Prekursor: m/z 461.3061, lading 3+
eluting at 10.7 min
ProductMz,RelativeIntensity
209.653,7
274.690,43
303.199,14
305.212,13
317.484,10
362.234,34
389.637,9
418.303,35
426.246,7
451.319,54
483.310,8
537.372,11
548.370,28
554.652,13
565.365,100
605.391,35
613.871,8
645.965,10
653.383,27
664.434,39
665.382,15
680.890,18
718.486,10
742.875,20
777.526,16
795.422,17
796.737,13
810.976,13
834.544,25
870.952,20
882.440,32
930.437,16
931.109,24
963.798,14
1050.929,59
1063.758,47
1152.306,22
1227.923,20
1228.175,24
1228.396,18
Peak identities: 451.319 (y1 +K(tmtpro)); 548.370 (y2 +P); 274.690 (y2²⁺); 605.391 (y3 +G); 303.199 (y3²⁺); 718.486 (y4 +L); 418.303 (b1 +(tmtpro)-I); 565.365 (b2 +F); 664.434 (b3 +V); 777.526 (b4 +L); 834.544 (b5 +G); 537.372 (a2); 305.212 (tag ion)
Candidates, best first:
* (tmtpro)-IFVLGPK(tmtpro), moderate
* (tmtpro)-IFVIGPK(tmtpro), very low
Mass alone cannot separate the I and L versions.

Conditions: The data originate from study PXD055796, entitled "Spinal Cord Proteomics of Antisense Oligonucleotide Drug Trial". The sample originates from Homo sapiens. Sample details: run type: fraction series; material: spinal cord tissue; extract: high-pH reversed-phase peptide fraction; fraction: 54. Cleavage enzyme: trypsin. How were the spectra acquired? On Orbitrap Astral, using HCD.